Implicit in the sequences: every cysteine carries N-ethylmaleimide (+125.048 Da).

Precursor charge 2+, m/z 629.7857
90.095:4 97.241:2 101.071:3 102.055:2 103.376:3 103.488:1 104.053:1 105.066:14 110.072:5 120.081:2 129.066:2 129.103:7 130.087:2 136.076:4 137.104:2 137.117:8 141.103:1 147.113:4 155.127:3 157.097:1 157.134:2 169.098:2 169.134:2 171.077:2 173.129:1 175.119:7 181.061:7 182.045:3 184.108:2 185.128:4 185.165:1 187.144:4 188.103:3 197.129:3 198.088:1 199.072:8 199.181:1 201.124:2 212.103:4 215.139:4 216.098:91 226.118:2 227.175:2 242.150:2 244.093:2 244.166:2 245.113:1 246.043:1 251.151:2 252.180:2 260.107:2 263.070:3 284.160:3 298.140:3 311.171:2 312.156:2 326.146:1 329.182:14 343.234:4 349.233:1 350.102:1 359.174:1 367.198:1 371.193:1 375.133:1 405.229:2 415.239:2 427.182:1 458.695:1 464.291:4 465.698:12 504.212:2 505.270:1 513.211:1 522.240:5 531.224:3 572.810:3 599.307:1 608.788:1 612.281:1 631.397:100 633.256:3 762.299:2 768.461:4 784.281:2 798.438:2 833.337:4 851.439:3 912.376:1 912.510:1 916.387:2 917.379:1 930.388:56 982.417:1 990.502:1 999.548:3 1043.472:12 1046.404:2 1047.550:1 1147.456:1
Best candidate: SQLPAEECEK (high, 99%)
Mods: only the fixed ones
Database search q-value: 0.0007
Taxon: Drosophila melanogaster
Precursor neutral mass: 1257.557 Da
Order taken from the database: S1-Q2, C8-E9
Marked peaks:
101.071,imm Q
102.055,imm E
129.103,y1-H2O
130.087,y1-NH3
141.103,int PA-CO
147.113,y1
169.098,int PA
188.103,a2
198.088,b2-H2O
199.072,b2-NH3
216.098,b2
242.150,int QL
298.140,int PAE
311.171,b3-H2O
312.156,b3-NH3
329.182,b3
427.182,int PAEE
465.698,y7++
504.212,y3
522.240,y8++
633.256,y4
762.299,y5
784.281,int PAEECE
833.337,y6
912.376,y7-H2O
930.388,y7
1043.472,y8

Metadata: The sample is from Drosophila melanogaster. The sample: strain: S2R+; material: cells; silac mix: Hakai knockdown (heavy) vs lacZ control knockdown (light), forward. The proteins were cleaved with trypsin. Data were collected with HCD fragmentation on Q Exactive Plus.